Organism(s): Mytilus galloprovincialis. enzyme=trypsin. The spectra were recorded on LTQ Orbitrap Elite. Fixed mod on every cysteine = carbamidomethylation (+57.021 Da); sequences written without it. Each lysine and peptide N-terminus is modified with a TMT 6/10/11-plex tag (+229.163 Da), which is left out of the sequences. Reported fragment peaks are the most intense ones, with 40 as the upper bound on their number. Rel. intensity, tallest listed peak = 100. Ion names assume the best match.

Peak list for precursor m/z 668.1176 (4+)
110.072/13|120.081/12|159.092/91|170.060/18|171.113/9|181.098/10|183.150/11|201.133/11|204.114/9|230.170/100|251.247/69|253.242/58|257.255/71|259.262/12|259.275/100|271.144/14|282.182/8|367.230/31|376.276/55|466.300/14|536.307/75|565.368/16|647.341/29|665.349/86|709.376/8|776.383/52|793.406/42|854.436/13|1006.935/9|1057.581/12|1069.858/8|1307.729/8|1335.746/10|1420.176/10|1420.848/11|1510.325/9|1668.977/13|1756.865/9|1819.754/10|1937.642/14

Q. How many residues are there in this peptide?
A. The peptide has 16 residues.

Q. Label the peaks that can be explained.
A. y1 +K 376.276; y2 +C 536.307; y3 +E 665.349; y4 +Q 793.406; b1 +H 367.230; b2 +V 466.300; b3 +V 565.368; b5 +CE 854.436; y3-18 647.341; y4-17 776.383; int. PLA 282.182; Imm-H 110.072; Imm-W 159.092; whole tag 230.170

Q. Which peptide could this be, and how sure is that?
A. HVVCEKPLAPTWQECK
How sure: 0.99

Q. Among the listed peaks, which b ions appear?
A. b1, b2, b3 and b5.

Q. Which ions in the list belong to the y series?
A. y1, y2, y3 and y4.

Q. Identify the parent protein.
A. Trans-1,2-dihydrobenzene-1,2-diol dehydrogenase (MGAL_10B091397, A0A8B6GTY8), residues 98 to 113.

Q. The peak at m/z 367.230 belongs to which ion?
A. m/z 367.230 is assigned as b1, that is, the first residue (H), charge 1+.